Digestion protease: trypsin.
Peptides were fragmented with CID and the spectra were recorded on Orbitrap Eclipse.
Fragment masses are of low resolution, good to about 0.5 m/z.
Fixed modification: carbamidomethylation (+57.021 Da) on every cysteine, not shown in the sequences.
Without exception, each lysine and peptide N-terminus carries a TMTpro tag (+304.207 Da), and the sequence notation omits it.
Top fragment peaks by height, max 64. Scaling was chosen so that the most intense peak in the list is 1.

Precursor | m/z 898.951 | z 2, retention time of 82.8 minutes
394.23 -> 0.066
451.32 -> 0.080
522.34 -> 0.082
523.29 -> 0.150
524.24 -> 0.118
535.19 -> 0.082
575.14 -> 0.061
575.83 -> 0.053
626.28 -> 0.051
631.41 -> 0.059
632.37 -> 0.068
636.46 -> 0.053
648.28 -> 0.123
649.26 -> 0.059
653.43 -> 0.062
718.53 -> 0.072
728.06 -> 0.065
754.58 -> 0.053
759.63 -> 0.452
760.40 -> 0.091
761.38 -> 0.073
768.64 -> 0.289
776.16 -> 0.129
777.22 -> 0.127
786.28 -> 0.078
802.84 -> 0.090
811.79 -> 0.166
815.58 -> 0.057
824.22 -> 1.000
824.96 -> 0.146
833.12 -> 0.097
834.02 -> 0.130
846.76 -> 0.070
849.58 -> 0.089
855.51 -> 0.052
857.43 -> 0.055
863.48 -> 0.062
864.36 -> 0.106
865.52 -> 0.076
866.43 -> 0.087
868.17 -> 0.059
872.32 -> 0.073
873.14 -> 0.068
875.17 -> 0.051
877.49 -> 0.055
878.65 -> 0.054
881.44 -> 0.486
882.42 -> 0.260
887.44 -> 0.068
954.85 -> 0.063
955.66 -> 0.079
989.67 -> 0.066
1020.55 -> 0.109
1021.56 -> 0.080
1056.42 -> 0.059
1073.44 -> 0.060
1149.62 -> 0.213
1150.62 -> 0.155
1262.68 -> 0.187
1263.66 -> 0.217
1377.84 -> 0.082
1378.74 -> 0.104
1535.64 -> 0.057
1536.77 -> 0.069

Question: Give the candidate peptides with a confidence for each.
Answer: LDNLM[+15.9949]LELDGTEN 99%

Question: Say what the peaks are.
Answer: y5 (535.19); y6 (648.28); y6 isotope (649.26); b4 (760.40); y8-H2O (872.32); b6 (1020.55); b6 isotope (1021.56); b7 (1149.62); b8 (1262.68); b9 (1377.84); b11 (1535.64)

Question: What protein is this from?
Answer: Gamma-enolase (ENO2, P09104), residues 90 to 102.

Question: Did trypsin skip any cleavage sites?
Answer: There are none.

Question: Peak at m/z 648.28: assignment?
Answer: The peak at m/z 648.28 belongs to y6, i.e. the last 6 residues (LDGTEN), charge 1+.